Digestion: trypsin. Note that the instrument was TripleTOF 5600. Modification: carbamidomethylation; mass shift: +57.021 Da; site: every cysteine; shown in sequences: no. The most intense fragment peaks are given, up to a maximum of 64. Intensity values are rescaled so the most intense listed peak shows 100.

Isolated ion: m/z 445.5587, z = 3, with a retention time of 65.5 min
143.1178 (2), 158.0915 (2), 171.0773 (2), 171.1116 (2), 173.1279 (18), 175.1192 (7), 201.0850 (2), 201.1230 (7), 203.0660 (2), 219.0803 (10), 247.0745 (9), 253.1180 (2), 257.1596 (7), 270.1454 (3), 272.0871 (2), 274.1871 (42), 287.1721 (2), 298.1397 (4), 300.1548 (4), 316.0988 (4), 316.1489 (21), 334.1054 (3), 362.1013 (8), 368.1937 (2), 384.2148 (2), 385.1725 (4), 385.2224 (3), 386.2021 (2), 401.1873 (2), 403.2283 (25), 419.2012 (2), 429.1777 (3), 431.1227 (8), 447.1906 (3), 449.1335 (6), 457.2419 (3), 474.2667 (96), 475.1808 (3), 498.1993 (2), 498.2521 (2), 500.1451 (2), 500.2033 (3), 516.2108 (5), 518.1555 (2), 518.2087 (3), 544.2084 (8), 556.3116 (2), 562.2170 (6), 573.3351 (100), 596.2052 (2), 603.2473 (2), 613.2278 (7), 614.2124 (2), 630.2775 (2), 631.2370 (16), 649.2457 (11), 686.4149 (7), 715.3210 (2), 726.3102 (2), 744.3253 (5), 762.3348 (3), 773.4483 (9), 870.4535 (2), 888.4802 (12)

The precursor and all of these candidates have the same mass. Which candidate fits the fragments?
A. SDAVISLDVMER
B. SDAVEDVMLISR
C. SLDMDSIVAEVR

(C)
Matched b and y fragment ions: 2 for A, 2 for B and 15 for C.

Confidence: 99%
Interpreted peaks: 143.1178 -> VA-CO internal, 158.0915 -> y1-NH3, 171.1116 -> VA internal, 173.1279 -> a2, 175.1192 -> y1, 201.0850 -> AE internal, 201.1230 -> b2, 203.0660 -> DS internal, 219.0803 -> DM-CO internal, 247.0745 -> DM internal, 257.1596 -> y2-NH3, 274.1871 -> y2, 287.1721 -> y5^2, 298.1397 -> b3-H2O, 300.1548 -> VAE internal, 316.1489 -> b3, 334.1054 -> MDS internal, 362.1013 -> DMD internal, 385.2224 -> y3-H2O, 386.2021 -> y3-NH3, 403.2283 -> y3, 429.1777 -> b4-H2O, 447.1906 -> b4, 449.1335 -> DMDS internal, 457.2419 -> y4-NH3, 474.2667 -> y4, 544.2084 -> b5-H2O, 556.3116 -> y5-NH3, 562.2170 -> b5, 573.3351 -> y5, 631.2370 -> b6-H2O, 649.2457 -> b6, 686.4149 -> y6, 744.3253 -> b7-H2O, 762.3348 -> b7, 773.4483 -> y7, 870.4535 -> y8-H2O, 888.4802 -> y8